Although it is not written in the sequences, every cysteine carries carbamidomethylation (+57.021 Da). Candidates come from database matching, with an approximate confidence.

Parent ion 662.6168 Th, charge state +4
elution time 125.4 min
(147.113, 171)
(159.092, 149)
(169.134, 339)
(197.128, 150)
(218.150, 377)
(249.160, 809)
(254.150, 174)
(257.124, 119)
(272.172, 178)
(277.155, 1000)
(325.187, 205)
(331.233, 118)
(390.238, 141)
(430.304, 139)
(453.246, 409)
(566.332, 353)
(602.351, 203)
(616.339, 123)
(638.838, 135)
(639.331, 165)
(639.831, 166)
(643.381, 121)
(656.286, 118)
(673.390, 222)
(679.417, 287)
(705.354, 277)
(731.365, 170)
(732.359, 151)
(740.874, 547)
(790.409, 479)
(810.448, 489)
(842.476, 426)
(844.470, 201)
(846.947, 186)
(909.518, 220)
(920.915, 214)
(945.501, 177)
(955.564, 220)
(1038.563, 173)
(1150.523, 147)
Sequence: YLIPVGAQLLVADQQEVHAGDVIAK (99%)
Modified residues: none | Monoisotopic mass: 2646.4381 Da | Bonds covered: 17 of 24 | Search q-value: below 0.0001 | Measured neutral mass: 2646.438 Da
What each peak is: y1 147.113; PV-CO internal 169.134; PV internal 197.128; y2 218.150; a2 249.160; PVG internal 254.150; QQ internal 257.124; b2 277.155; PVGA internal 325.187; y3 331.233; b3 390.238; y4 430.304; PVGAQ internal 453.246; PVGAQL internal 566.332; y6 602.351; y12-H2O^2 638.838; y12-NH3^2 639.331; y12-NH3^2 isotope 639.831; b6 643.381; y7 673.390; y13^2 705.354; y14-NH3^2 732.359; y14^2 740.874; y15^2 790.409; y8 810.448; b8 842.476; y16^2 846.947; y9 909.518; b9 955.564; y10 1038.563

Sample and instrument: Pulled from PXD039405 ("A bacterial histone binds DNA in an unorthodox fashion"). Sample conditions: organism: Bdellovibrio bacteriovorus; material: cells; extract: whole cell extract; method: Q Exactive, HCD, 120 min gradient. Peptides were generated by digestion with trypsin. Fragmentation | HCD.